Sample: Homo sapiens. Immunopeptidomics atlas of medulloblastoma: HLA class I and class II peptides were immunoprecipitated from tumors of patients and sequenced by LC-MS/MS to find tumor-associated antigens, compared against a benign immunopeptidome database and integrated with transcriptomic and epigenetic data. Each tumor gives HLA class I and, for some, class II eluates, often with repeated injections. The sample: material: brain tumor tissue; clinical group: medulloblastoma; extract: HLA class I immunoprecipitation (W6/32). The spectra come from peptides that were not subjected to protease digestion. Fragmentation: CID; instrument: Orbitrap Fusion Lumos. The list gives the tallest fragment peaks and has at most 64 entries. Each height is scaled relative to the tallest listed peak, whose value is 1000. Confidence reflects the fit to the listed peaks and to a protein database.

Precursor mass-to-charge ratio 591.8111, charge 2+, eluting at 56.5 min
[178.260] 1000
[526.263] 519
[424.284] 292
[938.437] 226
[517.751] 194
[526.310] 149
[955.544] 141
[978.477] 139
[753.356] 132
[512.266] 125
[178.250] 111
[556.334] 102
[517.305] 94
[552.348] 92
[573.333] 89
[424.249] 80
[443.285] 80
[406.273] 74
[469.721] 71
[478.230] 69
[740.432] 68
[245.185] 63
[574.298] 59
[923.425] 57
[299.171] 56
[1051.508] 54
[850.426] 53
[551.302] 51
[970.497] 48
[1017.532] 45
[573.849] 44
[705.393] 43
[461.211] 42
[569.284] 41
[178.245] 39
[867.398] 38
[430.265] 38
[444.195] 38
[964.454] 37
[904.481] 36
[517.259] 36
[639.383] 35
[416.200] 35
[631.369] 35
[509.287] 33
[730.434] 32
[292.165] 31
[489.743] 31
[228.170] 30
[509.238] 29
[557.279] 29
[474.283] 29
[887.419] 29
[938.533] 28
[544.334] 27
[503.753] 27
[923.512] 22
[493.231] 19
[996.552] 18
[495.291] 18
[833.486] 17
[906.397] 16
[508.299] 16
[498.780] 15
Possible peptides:
1. GEYKFQNALL - 0.99
Elemental formula: C55H83N13O16; Calculated monoisotopic mass: 1181.6081 Da; Precursor mass error: -0.4 ppm; Explained intensity: 29%; Bond coverage: 7 of 9; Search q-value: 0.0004; From protein: Albumin (ALB, P02768); Location: 423-432; Observed mass: 1181.608 Da
Explained peaks: 245.19 -> y2 | 430.27 -> y4 | 705.39 -> y6 | 833.49 -> y7 | 996.55 -> y8 | 498.78 -> y8(2+) | 478.23 -> b4 | 753.36 -> b6 | 867.40 -> b7 | 938.44 -> b8 | 469.72 -> b8(2+) | 526.26 -> b9(2+) | 517.26 -> b9-H2O(2+) | 517.75 -> b9-NH3(2+) | 299.17 -> NAL internal | 461.21 -> FQNA internal